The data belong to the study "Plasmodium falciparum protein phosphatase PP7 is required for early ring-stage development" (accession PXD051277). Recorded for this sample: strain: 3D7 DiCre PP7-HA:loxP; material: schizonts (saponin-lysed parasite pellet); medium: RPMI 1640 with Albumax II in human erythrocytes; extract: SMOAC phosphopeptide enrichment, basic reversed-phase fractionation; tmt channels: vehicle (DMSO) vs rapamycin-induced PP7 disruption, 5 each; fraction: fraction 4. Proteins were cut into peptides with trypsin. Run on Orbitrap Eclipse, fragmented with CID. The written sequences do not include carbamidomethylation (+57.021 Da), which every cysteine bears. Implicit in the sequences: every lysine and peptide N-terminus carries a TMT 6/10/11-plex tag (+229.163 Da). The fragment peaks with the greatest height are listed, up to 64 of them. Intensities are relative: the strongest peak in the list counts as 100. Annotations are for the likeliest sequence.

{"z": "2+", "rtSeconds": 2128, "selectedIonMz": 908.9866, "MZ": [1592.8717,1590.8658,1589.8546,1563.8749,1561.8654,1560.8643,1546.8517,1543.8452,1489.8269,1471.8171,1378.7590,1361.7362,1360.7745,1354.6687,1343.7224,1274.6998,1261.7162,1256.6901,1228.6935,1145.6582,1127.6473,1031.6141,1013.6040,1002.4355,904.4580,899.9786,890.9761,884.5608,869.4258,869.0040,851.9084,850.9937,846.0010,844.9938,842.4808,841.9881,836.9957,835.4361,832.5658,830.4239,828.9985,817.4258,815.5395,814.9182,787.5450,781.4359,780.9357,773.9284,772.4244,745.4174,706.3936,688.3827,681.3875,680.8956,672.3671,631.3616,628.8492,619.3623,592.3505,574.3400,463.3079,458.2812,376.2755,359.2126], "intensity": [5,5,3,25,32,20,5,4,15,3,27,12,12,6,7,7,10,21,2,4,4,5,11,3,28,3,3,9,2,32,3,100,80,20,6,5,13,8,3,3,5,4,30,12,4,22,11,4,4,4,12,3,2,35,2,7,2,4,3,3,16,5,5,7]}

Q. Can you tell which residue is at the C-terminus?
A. The residue is lysine (K).

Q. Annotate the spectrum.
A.
mz,ion
376.28,y1
463.31,y2
592.35,y3
706.39,y4
835.44,y5
1002.44,y6
359.21,b1
458.28,b2
815.54,b3
1354.67,b7
574.34,y3-H2O
688.38,y4-H2O
817.43,y5-H2O
904.46,y6-H3PO4
1261.72,y7-H3PO4
631.36,y7-H3PO4 2+
1360.77,y8-H3PO4
680.90,y8-H3PO4 2+
884.56,b4-H3PO4
1013.60,b5-H3PO4
1127.65,b6-H3PO4
1256.69,b7-H3PO4
628.85,b7-H3PO4 2+
1343.72,b8-H3PO4
672.37,b8-H3PO4 2+
787.55,a3
899.98,parent-H2O 2+

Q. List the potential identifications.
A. EVKS[+79.9663]ENESK
Match confidence: 0.99

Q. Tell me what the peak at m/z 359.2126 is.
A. You are looking at b1 at m/z 359.2126, which corresponds to the first residue (E), charge 1+.